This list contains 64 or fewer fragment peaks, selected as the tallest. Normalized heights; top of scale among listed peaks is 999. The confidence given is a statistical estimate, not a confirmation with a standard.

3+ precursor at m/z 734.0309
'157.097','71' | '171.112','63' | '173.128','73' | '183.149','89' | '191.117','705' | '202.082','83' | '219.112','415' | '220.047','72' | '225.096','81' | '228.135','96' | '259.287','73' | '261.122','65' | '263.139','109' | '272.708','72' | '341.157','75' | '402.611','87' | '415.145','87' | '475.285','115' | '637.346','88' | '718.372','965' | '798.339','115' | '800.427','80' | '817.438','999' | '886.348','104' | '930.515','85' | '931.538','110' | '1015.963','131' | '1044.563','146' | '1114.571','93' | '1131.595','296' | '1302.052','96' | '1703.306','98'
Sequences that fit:
1) AFEDTSFASLSNLVNENTLK - high, 90%
PTMs: none
Molecular formula: C96H150N24O35
Mass error: +0.6 ppm
Explained intensity: 68%
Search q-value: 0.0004
From protein: ATP-dependent RNA helicase DDX18 (Ddx18, Q8K363)
Precursor neutral mass: 2199.071 Da
Stretches of unproven order: A1-F2, E3-L10, N15-E16, N17-K20
Peak annotations: y4+ at 475.285; y6+ at 718.372; y7+ at 817.438; y8+ at 930.515; y9+ at 1044.563; y10+ at 1131.595; b2+ at 219.112; y10-NH3+ at 1114.571; a2+ at 191.117; int. SN at 202.082; int. NL at 228.135

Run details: The sample was obtained from Mus musculus. Anti-Anks3 immunoprecipitation with Protein G magnetic beads; SDS-PAGE, 75 kDa band excised, in-gel reduction, alkylation and trypsin digestion; nanoACQUITY C18 nanoLC, Orbitrap HCD MS/MS, label-free quantitation, triplicate injections. Conditions of this sample: strain: Pkd1 flox/flox; Pax8rtTA; TetOCre; material: primary kidney cell culture; extract: anti-Anks3 immunoprecipitate, 75 kDa gel band. Digestion: trypsin. Instrument for these spectra: Q Exactive Plus.